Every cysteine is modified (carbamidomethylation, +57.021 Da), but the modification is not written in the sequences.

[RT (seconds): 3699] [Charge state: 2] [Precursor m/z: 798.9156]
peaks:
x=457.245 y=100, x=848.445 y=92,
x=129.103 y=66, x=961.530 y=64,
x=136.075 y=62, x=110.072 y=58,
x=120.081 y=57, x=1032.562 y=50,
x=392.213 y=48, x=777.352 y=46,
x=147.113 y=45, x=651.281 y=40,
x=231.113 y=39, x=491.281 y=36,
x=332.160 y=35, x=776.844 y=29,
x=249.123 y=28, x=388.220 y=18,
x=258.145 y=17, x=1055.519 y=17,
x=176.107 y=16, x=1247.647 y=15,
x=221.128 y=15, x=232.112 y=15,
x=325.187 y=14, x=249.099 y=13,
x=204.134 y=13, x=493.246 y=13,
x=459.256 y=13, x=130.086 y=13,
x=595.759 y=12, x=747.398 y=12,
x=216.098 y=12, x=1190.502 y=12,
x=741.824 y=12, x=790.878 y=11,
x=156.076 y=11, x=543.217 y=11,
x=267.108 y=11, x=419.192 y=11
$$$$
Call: FTTSQAITQQVGSTK
Probability correct: 99%
Elemental formula: C68H113N19O25 | Calculated mass: 1595.8155 Da | Matched intensity: 53% | Bonds covered: 9 of 14 | From protein: Protein CDV3 homolog (NEMVEDRAFT_v1g244991, A7SFV4) | Location: 23-37
Annotation:
- imm(F), 120.081
- y1-H2O, 129.103
- y1-NH3, 130.086
- y1, 147.113
- SQ internal, 216.098
- a2, 221.128
- b2-H2O, 231.113
- b2, 249.123
- b3-H2O, 332.160
- y4, 392.213
- b4-H2O, 419.192
- y5, 491.281
- y7, 747.398
- y8, 848.445
- y9, 961.530
- y10, 1032.562
- y12, 1247.647

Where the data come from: In terms of species, the sample is from Nematostella vectensis. The sample was digested using trypsin. Fragmentation was carried out by HCD, with Q Exactive as the instrument.